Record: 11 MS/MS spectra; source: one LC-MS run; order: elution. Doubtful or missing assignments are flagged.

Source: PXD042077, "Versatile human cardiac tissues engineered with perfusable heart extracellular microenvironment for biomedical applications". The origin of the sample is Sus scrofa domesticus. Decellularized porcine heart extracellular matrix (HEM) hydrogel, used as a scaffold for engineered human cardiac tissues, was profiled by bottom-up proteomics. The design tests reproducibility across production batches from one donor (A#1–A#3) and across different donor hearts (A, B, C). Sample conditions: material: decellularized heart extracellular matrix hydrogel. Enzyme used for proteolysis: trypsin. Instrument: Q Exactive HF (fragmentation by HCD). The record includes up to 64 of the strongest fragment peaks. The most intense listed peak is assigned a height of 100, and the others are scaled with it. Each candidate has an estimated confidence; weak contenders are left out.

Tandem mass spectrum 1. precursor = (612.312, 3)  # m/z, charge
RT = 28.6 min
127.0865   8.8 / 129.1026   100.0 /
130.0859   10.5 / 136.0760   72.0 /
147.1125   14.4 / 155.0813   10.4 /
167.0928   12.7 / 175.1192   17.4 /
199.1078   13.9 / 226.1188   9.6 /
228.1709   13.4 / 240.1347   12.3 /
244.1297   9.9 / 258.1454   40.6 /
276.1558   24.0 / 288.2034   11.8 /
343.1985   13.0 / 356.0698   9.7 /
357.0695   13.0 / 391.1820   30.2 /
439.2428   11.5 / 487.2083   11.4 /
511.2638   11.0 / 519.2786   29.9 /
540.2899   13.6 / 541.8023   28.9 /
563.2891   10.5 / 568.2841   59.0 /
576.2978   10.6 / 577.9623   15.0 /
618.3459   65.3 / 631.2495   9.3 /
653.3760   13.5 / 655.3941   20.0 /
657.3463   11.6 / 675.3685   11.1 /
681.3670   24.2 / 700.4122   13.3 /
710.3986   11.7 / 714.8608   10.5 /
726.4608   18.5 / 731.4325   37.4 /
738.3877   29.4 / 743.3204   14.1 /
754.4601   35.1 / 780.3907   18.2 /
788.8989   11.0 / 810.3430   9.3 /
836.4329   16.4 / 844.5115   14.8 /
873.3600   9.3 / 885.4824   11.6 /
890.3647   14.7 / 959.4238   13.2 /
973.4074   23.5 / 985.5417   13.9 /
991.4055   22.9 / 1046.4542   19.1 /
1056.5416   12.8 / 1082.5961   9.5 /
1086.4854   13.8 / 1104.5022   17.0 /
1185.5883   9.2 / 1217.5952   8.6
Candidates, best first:
1. YGTDH[Carbamidomethyl]TSATLIVKDEK, tentative, 45%
2. [Carbamidomethyl]-YGTDHTSATLIVKDEK, speculative, 25%
3. another sequence or form, speculative, 30%
These differ only in where the modification sits.
Ion assignments, taking the likeliest candidate: y1-18 at 129.1026, y1-17 at 130.0859, Y immonium at 136.0760, y1 at 147.1125, y2-18 at 258.1454, y2 at 276.1558, int(VKD) at 343.1985, y3 at 391.1820, b9-18^2 at 487.2083, y4 at 519.2786, y5 at 618.3459, b5 at 631.2495, y6 at 731.4325, b14^2 at 780.3907, y15^2 at 836.4329, y7 at 844.5115, b8 at 890.3647, b9-18 at 973.4074, b9 at 991.4055, b10-18 at 1086.4854, b10 at 1104.5022, b11 at 1217.5952

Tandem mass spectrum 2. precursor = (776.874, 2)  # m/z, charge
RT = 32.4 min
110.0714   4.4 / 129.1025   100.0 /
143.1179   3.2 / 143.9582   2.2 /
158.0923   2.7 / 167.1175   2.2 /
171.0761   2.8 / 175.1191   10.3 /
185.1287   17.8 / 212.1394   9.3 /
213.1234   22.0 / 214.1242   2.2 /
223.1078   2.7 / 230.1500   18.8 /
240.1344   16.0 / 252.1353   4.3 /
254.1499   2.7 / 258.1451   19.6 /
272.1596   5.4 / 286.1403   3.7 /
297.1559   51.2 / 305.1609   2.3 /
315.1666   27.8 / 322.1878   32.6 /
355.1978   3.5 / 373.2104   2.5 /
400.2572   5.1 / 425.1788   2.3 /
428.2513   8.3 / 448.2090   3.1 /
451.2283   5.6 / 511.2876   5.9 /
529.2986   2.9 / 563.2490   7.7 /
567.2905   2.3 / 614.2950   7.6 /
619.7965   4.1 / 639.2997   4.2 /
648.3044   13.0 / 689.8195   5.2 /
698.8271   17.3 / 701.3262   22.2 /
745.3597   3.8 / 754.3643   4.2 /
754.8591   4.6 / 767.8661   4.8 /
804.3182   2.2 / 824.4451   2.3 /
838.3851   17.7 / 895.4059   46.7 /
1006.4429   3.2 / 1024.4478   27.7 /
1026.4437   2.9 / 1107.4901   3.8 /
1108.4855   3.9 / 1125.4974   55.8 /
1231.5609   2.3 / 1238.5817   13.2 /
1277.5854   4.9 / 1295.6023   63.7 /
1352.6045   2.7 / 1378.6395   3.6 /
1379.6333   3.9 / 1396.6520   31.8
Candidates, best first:
1. [Carbamidomethyl]-VTGLTEGHSYEFR, fair, 75%
2. another sequence or form, speculative, 25%
Ion assignments: H immonium at 110.0714, a1 at 129.1025, y1-17 at 158.0923, y1 at 175.1191, a2 at 230.1500, b2-18 at 240.1344, int(TGL-18) at 254.1499, b2 at 258.1451, int(TGL) at 272.1596, b3-18 at 297.1559, y2-17 at 305.1609, b3 at 315.1666, y2 at 322.1878, int(TGLT) at 373.2104, a4 at 400.2572, int(TEGH) at 425.1788, b4 at 428.2513, y7^2 at 448.2090, y3 at 451.2283, b5-18 at 511.2876, b5 at 529.2986, y9^2 at 563.2490, y4 at 614.2950, y10^2 at 619.7965, y11-18^2 at 639.2997, y11^2 at 648.3044, b12^2 at 689.8195, y12^2 at 698.8271, y5 at 701.3262, precursor-18^2 at 767.8661, y6 at 838.3851, y7 at 895.4059, y8-18 at 1006.4429, y8 at 1024.4478, y9-18 at 1107.4901, y9-18 M+1 at 1108.4855, y9 at 1125.4974, b11 at 1231.5609, y10 at 1238.5817, y11-18 at 1277.5854, y11 at 1295.6023, b12 at 1378.6395, y12-17 at 1379.6333, y12 at 1396.6520

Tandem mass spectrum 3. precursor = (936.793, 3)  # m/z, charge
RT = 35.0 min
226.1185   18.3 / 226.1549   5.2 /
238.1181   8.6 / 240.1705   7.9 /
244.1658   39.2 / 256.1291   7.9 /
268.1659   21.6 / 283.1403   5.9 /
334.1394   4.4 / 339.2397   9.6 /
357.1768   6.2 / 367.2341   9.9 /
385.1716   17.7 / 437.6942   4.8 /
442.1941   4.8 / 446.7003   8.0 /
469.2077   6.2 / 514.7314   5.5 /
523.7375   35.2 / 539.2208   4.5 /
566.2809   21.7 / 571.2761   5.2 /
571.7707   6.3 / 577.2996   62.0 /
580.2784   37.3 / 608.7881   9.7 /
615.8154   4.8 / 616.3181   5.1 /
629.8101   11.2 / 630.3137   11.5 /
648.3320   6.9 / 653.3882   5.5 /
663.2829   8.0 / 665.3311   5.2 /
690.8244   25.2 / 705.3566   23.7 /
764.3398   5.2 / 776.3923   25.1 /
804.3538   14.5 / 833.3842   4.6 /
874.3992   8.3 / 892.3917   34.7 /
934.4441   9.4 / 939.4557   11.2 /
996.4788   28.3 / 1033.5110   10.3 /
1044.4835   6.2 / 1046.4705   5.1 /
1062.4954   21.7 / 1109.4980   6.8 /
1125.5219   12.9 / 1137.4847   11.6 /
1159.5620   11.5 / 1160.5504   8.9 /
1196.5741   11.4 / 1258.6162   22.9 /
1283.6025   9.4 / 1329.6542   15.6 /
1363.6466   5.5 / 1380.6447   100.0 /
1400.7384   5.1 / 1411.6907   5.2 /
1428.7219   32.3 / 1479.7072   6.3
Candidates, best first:
1. GLPQGADGHTQPGLVPSAEGYAGAP[Oxidation]GYPK, fair, 70%
2. another sequence or form, speculative, 30%
Ion assignments: int(PQ) at 226.1185, y2-18 at 226.1549, int(PSA-18) at 238.1181, a3 at 240.1705, y2 at 244.1658, int(PSA) at 256.1291, b3 at 268.1659, int(PQG) at 283.1403, int(P[Oxidation]GY) at 334.1394, int(PGLV) at 367.2341, int(PSAE) at 385.1716, int(PSAEG) at 442.1941, int(PQGAD) at 469.2077, b12-18^2 at 571.2761, b12-17^2 at 571.7707, y5 at 577.2996, b12^2 at 580.2784, b13^2 at 608.7881, y6 at 648.3320, b14^2 at 665.3311, y14^2 at 690.8244, y7 at 705.3566, y8 at 776.3923, b9 at 833.3842, b10 at 934.4441, y9 at 939.4557, y10 at 996.4788, b11-18 at 1044.4835, b11 at 1062.4954, y11 at 1125.5219, b14 at 1329.6542, y14 at 1380.6447, b15-17 at 1411.6907, b15 at 1428.7219, y15 at 1479.7072

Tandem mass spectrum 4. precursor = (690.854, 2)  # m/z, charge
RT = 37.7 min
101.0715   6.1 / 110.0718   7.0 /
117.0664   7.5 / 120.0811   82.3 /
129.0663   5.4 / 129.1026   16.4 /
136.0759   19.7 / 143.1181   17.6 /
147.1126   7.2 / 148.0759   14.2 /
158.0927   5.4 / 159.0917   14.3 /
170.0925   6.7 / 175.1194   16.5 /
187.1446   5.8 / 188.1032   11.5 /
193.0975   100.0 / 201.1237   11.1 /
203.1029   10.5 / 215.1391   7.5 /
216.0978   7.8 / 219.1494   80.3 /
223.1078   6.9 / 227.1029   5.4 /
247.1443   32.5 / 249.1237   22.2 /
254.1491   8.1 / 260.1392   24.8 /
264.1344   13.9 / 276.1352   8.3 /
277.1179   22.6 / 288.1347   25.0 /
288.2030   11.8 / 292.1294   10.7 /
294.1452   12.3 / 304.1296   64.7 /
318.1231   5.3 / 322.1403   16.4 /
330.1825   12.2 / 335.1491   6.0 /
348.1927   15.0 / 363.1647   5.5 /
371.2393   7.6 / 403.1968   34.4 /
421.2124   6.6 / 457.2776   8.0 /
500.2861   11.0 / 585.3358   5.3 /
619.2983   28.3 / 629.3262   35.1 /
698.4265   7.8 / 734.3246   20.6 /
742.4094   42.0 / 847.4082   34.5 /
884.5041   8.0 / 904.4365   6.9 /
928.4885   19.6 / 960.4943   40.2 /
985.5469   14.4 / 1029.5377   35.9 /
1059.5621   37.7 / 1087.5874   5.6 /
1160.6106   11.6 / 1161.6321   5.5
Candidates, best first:
1. [Carbamidomethyl]-YTVILDNAVC[Carbamidomethyl]R, good, 85%
2. another sequence or form, speculative, 15%
Elemental formula: C59H97N17O19S; Stretches of unproven order: N7-V9
Ion assignments: Y immonium at 136.0759, y1-17 at 158.0927, y1 at 175.1194, a1 at 193.0975, int(TV) at 201.1237, a2 at 294.1452, b2-18 at 304.1296, y2-17 at 318.1231, b2 at 322.1403, y2 at 335.1491, b3-18 at 403.1968, b3 at 421.2124, y5 at 619.2983, y6 at 734.3246, y7 at 847.4082, y8 at 960.4943, y9 at 1059.5621, y10 at 1160.6106

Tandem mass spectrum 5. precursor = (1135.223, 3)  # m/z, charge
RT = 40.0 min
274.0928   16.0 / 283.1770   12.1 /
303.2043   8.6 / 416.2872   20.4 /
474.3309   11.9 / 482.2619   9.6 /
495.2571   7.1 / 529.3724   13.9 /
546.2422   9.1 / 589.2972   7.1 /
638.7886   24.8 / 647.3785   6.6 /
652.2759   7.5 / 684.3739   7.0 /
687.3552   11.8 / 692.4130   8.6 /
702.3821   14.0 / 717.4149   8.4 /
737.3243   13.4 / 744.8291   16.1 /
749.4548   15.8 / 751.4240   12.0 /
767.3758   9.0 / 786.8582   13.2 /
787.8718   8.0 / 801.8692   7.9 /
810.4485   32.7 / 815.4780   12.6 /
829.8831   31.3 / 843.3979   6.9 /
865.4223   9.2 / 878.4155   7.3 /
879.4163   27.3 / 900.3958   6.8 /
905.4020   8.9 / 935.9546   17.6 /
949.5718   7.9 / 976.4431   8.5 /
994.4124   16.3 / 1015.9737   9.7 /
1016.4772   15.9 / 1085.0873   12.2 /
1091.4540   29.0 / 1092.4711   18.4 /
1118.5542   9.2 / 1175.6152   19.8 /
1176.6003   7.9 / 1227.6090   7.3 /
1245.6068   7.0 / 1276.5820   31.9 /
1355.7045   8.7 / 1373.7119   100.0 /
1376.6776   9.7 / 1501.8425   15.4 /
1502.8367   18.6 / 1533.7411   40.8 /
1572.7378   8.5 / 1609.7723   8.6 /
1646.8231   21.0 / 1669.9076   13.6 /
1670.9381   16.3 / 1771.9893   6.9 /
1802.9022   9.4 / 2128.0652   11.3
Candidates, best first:
1. [Carbamidomethyl]-KPPDAGGC[Carbamidomethyl]LHADPDLGVLC[Carbamidomethyl]PTGC[Carbamidomethyl]QLQDTLLK, speculative, 35%
2. another sequence or form, fair, 65%
Ion assignments: b2 at 283.1770, y4 at 474.3309, int(PDLGV) at 482.2619, b4 at 495.2571, b12^2 at 638.7886, y12^2 at 687.3552, y6 at 717.4149, b14^2 at 744.8291, y13^2 at 767.3758, b16^2 at 829.8831, b17^2 at 879.4163, b18^2 at 935.9546, b19^2 at 1015.9737, b19^2 M+1 at 1016.4772, y10 at 1175.6152, b12 at 1276.5820, y12-18 at 1355.7045, y12 at 1373.7119, y13 at 1533.7411, b29^2 at 1572.7378, y30^2 at 1609.7723, y14 at 1646.8231, y16 at 1802.9022, y19 at 2128.0652

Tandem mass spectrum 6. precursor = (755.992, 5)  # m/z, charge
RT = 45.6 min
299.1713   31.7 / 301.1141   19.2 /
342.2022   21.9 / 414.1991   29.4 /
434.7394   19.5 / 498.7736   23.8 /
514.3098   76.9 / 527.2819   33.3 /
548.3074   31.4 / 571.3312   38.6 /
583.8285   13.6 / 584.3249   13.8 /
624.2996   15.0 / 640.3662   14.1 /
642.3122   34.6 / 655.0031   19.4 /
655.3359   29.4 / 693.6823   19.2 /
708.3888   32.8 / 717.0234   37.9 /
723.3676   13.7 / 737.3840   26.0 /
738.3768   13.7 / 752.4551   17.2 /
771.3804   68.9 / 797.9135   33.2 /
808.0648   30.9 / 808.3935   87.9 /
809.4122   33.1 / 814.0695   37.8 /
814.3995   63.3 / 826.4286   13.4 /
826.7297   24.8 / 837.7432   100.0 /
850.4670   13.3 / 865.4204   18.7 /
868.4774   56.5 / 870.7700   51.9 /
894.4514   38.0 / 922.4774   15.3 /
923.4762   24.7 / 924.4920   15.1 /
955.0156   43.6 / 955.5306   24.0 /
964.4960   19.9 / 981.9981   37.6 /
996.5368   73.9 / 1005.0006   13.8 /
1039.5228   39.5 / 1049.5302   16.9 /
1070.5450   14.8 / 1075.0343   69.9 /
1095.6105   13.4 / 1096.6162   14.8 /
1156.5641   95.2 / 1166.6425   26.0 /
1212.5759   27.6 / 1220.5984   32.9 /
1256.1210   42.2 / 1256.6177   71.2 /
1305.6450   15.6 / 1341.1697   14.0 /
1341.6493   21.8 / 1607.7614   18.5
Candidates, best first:
1. LDIGQDLIQVAVAQYADTVRPEFYFNTH[Carbamidomethyl]PNKR, tentative, 60%
2. LDIGQDLIQVAVAQYADTVRPEFYFNTHPNK[Carbamidomethyl]R, speculative, 10%
3. another sequence or form, speculative, 30%
These differ only in where the modification sits.
Ion assignments, taking the likeliest candidate: int(IGQ) at 299.1713, int(GQD) at 301.1141, b3 at 342.2022, int(DIGQ) at 414.1991, y4 at 514.3098, b5 at 527.2819, b6-18 at 624.2996, b6 at 642.3122, y15^3 at 655.0031, y15^3 M+1 at 655.3359, y5 at 708.3888, y17^3 at 717.0234, b7-18 at 737.3840, b7-17 at 738.3768, y18^3 at 771.3804, y19^3 at 814.0695, y19^3 M+1 at 814.3995, y20^3 at 837.7432, b8-18 at 850.4670, b8 at 868.4774, y21^3 at 870.7700, y22^3 at 894.4514, y14-18^2 at 922.4774, y7 at 923.4762, y15^2 at 981.9981, b9 at 996.5368, y16^2 at 1039.5228, y8 at 1070.5450, y17^2 at 1075.0343, b10 at 1095.6105, b10 M+1 at 1096.6162, y18^2 at 1156.5641, b11 at 1166.6425, y19^2 at 1220.5984, y20^2 at 1256.1210, y20^2 M+1 at 1256.6177, y21^2 at 1305.6450, y22^2 at 1341.1697

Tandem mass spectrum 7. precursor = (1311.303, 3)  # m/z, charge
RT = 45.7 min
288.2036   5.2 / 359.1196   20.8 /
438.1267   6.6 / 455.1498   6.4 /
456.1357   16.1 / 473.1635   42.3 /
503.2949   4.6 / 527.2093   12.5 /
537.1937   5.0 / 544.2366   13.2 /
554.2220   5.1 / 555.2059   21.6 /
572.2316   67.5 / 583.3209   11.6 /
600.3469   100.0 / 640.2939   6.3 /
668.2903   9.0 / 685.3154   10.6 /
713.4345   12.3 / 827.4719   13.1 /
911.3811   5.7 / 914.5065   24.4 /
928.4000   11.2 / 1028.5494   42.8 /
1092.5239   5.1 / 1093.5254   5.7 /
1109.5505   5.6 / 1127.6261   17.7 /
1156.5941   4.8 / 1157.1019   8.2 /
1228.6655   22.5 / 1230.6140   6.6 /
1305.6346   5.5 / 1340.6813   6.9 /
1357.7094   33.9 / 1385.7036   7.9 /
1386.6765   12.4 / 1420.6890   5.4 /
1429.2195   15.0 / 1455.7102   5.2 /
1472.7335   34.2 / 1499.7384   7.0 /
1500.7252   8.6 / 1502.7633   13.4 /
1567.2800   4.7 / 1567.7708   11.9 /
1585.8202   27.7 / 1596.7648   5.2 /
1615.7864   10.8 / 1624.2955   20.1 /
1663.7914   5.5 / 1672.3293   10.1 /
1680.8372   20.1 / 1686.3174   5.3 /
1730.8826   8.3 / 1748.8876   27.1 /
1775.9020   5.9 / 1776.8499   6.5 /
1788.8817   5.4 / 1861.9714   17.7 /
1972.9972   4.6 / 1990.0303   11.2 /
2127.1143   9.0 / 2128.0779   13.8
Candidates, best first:
1. DNENVINEFSSELEKH[Carbamidomethyl]QLYIDETVNSNIPTNLR, tentative, 55%
2. DNENVINEFSSELEK[Carbamidomethyl]HQLYIDETVNSNIPTNLR, speculative, 15%
3. another sequence or form, speculative, 30%
These differ only in where the modification sits.
Ion assignments, taking the likeliest candidate: y2 at 288.2036, b3 at 359.1196, b4-18 at 455.1498, b4-17 at 456.1357, b4 at 473.1635, y4 at 503.2949, a5 at 544.2366, b5-18 at 554.2220, b5-17 at 555.2059, b5 at 572.2316, y5-17 at 583.3209, y5 at 600.3469, b6-17 at 668.2903, b6 at 685.3154, y6 at 713.4345, y7 at 827.4719, b8-17 at 911.3811, y8 at 914.5065, b8 at 928.4000, y9 at 1028.5494, b18^2 at 1092.5239, y10 at 1127.6261, y19^2 at 1156.5941, y19^2 M+1 at 1157.1019, y11 at 1228.6655, precursor-17^3 at 1305.6346, y12-17 at 1340.6813, y12 at 1357.7094, y23^2 at 1385.7036, y24^2 at 1429.2195, y13-17 at 1455.7102, y13 at 1472.7335, y25^2 at 1502.7633, y26^2 at 1567.2800, y26^2 M+1 at 1567.7708, y14 at 1585.8202, y27-17^2 at 1615.7864, y27^2 at 1624.2955, y28-17^2 at 1672.3293, y28^2 at 1680.8372, y15-18 at 1730.8826, y15 at 1748.8876, y16 at 1861.9714, y17-17 at 1972.9972, y17 at 1990.0303

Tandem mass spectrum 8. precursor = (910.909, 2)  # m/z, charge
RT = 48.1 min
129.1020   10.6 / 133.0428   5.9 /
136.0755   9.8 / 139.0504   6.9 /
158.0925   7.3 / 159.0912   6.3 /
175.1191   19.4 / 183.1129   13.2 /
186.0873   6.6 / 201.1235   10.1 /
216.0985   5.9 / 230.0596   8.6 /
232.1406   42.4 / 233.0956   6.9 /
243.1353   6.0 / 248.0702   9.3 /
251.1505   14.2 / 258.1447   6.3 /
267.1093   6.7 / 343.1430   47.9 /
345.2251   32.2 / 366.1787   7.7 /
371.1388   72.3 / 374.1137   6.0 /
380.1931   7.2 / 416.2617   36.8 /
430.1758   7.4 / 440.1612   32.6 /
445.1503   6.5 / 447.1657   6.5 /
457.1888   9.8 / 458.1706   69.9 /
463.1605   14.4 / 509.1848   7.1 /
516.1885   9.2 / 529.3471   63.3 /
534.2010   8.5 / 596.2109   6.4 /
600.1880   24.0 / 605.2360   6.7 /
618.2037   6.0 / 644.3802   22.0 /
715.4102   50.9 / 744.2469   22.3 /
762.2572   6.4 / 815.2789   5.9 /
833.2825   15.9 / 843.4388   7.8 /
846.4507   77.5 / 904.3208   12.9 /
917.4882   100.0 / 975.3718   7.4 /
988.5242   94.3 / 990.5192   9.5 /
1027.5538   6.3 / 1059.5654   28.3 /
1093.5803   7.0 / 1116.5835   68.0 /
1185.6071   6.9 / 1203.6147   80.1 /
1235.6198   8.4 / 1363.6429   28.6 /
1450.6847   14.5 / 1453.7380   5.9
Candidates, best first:
1. C[Pyro-carbamidomethyl]GGLSC[Carbamidomethyl]SGAAAMADLALGR, fair, 70%
2. another sequence or form, speculative, 30%
Ion assignments: C(cam) immonium at 133.0428, y1-17 at 158.0925, y1 at 175.1191, int(LS-18) at 183.1129, int(LS) at 201.1235, int(SGA) at 216.0985, a3 at 230.0596, y2 at 232.1406, int(SC[Carbamidomethyl]) at 248.0702, int(GLS) at 258.1447, a4 at 343.1430, y3 at 345.2251, b4 at 371.1388, y4 at 416.2617, a5 at 430.1758, b5-18 at 440.1612, b5 at 458.1706, y5 at 529.3471, b6-18 at 600.1880, b6 at 618.2037, y7 at 715.4102, b8-18 at 744.2469, b8 at 762.2572, b9-18 at 815.2789, y8 at 846.4507, b10 at 904.3208, y9 at 917.4882, b11 at 975.3718, y10 at 988.5242, y11 at 1059.5654, y12 at 1116.5835, y13-18 at 1185.6071, y13 at 1203.6147, y14 at 1363.6429, y15 at 1450.6847

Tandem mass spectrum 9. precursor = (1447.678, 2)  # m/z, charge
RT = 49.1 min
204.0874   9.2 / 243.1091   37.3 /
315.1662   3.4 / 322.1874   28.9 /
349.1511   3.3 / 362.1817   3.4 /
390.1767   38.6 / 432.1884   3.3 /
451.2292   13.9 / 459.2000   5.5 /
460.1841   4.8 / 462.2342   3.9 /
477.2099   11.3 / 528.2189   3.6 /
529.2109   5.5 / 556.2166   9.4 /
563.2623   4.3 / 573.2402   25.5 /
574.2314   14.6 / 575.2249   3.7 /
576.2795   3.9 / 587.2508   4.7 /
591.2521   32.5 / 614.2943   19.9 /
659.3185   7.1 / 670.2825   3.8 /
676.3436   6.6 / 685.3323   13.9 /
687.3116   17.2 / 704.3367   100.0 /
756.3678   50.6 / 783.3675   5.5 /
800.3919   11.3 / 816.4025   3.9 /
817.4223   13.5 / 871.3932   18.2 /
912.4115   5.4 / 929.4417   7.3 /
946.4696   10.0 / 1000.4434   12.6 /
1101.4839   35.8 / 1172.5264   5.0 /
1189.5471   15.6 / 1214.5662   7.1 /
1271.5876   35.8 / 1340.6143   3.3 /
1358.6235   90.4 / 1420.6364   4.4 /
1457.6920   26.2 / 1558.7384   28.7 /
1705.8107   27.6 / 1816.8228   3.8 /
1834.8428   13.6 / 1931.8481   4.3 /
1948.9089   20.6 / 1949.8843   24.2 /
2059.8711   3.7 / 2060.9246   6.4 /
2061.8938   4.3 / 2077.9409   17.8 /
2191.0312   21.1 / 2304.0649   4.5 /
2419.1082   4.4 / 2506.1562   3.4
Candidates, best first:
1. [Carbamidomethyl]-ANFSNILENEFTVSGLTEDAAYEFR, fair, 70%
2. another sequence or form, speculative, 30%
Ion assignments: b2 at 243.1091, int(SNI) at 315.1662, y2 at 322.1874, int(NFS) at 349.1511, a3 at 362.1817, b3 at 390.1767, y3 at 451.2292, b4-18 at 459.2000, b4-17 at 460.1841, int(FSNI) at 462.2342, b4 at 477.2099, b5-18 at 573.2402, b5-17 at 574.2314, b5 at 591.2521, y4 at 614.2943, a6 at 676.3436, y5 at 685.3323, b6-17 at 687.3116, b6 at 704.3367, y6 at 756.3678, b7-17 at 800.3919, b7 at 817.4223, y7 at 871.3932, b8-17 at 929.4417, b8 at 946.4696, y8 at 1000.4434, y9 at 1101.4839, b10-17 at 1172.5264, b10 at 1189.5471, y10 at 1214.5662, y11 at 1271.5876, y12-18 at 1340.6143, y12 at 1358.6235, b12-17 at 1420.6364, y13 at 1457.6920, y14 at 1558.7384, y15 at 1705.8107, y16-18 at 1816.8228, y16 at 1834.8428, y17-17 at 1931.8481, y17 at 1948.9089, y18-17 at 2060.9246, y18 at 2077.9409, y19 at 2191.0312

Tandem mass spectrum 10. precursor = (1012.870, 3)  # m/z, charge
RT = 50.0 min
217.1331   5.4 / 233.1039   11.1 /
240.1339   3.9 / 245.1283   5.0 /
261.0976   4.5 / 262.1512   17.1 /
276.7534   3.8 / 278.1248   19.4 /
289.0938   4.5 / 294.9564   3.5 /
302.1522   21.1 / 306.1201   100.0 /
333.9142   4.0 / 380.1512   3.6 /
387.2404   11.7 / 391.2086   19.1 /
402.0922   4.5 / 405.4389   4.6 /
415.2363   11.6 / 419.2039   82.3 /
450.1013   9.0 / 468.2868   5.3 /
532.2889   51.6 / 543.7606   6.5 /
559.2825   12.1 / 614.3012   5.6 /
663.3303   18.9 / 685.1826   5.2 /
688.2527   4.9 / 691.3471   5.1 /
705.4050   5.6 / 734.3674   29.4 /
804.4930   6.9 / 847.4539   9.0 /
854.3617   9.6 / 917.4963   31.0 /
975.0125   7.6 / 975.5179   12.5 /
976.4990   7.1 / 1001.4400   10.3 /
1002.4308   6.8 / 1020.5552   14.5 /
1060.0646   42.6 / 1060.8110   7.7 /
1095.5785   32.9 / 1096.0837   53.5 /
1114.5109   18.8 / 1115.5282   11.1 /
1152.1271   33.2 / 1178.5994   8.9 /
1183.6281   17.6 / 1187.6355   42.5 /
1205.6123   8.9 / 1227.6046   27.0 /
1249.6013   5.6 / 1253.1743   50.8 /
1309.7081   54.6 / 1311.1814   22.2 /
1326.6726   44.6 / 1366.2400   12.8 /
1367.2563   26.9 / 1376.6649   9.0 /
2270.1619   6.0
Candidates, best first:
1. [Carbamidomethyl]-VSSEQEHFLIVPFGLLYSEVTASSLVK, speculative, 25%
2. VSSEQEH[Carbamidomethyl]FLIVPFGLLYSEVTASSLVK, speculative, 10%
3. another sequence or form, fair, 65%
These differ only in where the modification sits.
Ion assignments, taking the likeliest candidate: b10^2 at 614.3012, y7 at 705.4050, y8 at 804.4930, y16-17^2 at 847.4539, b7 at 854.3617, b8 at 1001.4400, y10 at 1020.5552, b9 at 1114.5109, y21-17^2 at 1152.1271, y11 at 1183.6281, b10 at 1227.6046, b11 at 1326.6726

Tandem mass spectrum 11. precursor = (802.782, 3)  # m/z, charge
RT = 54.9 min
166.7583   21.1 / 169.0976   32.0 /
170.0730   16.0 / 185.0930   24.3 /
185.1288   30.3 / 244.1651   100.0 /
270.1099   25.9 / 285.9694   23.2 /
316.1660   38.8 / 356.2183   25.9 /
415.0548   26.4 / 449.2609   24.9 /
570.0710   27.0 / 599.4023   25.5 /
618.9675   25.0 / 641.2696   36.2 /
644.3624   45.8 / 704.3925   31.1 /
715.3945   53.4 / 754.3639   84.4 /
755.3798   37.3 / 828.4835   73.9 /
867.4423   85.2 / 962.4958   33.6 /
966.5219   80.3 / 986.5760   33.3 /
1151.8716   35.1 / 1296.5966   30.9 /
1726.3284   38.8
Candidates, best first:
1. DPGELELIVPSPAFILAAESLPK, good, 90%
Elemental formula: C112H180N24O34; Stretches of unproven order: D1-G3, E4-E6, P10-I15, A18-L21, P22-K23
Ion assignments: int(PA) at 169.0976, a2 at 185.0930, int(LA) at 185.1288, y2 at 244.1651, b3 at 270.1099, int(PAF) at 316.1660, int(LEL) at 356.2183, b6 at 641.2696, y6 at 644.3624, y7 at 715.3945, b7 at 754.3639, y8 at 828.4835, b8 at 867.4423, b9 at 966.5219